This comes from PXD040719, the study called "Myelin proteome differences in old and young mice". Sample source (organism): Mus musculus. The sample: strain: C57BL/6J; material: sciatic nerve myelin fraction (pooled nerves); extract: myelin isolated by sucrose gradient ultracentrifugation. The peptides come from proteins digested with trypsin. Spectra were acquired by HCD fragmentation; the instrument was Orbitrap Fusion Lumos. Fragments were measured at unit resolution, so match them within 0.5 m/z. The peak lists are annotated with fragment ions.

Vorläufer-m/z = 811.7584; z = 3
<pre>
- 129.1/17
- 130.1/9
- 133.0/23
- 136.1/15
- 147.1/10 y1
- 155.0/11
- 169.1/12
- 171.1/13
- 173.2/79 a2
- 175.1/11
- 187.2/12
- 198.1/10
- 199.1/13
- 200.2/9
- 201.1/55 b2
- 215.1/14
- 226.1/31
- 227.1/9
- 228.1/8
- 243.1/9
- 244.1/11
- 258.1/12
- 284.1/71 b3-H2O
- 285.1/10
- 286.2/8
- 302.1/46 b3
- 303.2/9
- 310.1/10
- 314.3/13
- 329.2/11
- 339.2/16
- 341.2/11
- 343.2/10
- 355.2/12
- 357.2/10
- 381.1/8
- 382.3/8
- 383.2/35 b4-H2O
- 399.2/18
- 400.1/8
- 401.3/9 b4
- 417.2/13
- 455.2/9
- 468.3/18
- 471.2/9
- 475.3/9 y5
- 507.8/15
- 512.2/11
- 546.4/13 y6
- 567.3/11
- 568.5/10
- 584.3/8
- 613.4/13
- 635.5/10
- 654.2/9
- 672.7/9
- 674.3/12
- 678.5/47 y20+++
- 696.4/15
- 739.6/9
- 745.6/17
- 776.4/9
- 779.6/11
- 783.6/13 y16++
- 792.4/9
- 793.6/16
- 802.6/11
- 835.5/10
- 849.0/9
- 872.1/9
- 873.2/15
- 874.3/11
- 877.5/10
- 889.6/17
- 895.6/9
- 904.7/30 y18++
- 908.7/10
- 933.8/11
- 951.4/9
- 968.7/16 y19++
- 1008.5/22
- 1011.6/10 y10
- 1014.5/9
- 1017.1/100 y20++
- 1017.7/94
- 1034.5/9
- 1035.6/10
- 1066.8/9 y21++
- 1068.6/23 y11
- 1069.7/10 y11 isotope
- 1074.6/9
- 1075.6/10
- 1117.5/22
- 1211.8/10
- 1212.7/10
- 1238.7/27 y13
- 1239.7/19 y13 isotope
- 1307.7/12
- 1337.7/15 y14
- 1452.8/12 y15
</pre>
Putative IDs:
1. TVTVPQLELDVGLGHEAQAGEAAK	99%
Mods: none | Theoretical neutral mass: 2432.2547 Da | Error: -0.6 ppm | Intensity explained: 39% | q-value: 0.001 | Protein's organism: Mus musculus | Observed mass: 2432.253 Da | Cleavage: one end was not made by the enzyme | Order not shown by the fragments: T1-V2, L7-E8, G12-L13, H15-Q18, G20-A23